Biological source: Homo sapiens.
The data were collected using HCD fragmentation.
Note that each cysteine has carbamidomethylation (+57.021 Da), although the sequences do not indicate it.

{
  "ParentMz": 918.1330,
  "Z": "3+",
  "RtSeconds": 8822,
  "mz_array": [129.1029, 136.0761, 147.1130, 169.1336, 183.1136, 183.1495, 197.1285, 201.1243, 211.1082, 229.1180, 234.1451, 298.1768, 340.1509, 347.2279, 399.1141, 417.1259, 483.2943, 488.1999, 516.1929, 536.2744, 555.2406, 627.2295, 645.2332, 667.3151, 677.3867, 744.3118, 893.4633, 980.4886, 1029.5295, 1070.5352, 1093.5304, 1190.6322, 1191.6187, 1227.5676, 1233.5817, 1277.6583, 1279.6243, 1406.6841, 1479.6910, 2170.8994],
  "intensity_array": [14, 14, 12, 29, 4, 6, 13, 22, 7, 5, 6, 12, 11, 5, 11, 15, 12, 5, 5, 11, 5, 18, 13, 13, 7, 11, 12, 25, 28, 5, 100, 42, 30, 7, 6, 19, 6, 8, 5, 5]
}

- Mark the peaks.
  y1-H2O 129.1029; imm. Y 136.0761; y1 147.1130; a2 169.1336; b2 197.1285; y2 234.1451; b3 298.1768; y3 347.2279; b5 483.2943; y6 677.3867; y8 893.4633; y9 980.4886; b11 1070.5352; y11 1190.6322; b12 1233.5817; y12 1277.6583; y13 1406.6841

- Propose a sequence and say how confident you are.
  PVTGKPCAGTTYLESPLSSETTQLSK [99%]